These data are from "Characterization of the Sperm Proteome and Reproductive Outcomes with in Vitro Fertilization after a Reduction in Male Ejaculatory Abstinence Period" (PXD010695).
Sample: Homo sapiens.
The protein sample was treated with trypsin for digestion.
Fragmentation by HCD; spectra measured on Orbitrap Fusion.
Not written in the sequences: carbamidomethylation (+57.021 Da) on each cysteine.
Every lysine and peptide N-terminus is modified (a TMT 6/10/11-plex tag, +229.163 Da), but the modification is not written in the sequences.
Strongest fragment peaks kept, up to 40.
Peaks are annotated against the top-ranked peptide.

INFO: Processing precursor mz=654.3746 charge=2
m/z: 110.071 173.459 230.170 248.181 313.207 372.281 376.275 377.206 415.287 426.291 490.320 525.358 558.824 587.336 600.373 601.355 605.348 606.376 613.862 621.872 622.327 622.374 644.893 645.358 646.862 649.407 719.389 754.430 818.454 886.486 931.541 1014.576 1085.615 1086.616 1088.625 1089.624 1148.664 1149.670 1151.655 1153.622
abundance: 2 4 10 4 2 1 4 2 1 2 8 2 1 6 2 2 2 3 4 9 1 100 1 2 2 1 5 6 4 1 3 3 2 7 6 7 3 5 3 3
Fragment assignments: y1+ +K (376.275); y2+ +N (490.320); y3+ +D (605.348); y4+ +N (719.389); y5+ +V (818.454); y6+ +L (931.541); b1+ +M[+15.9949] (377.206); y3-H2O+ (587.336); b2-CH4SO+ (426.291); b3-CH4SO+ (525.358); b5-CH4SO+ (754.430); prec-CH4SO++ (622.374); cleaved tag (230.170)
Possible peptides:
1) M[+15.9949]LVNDNK	confident
Molecular formula: C50[13C]8H100N12[15N]2O17S; Calculated mass: 1306.7321 Da; Precursor mass error: +2.0 ppm; Share of listed intensity explained: 64%; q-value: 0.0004; Species: Homo sapiens; Precursor neutral mass: 1306.735 Da; Order not fixed by the main ion series: none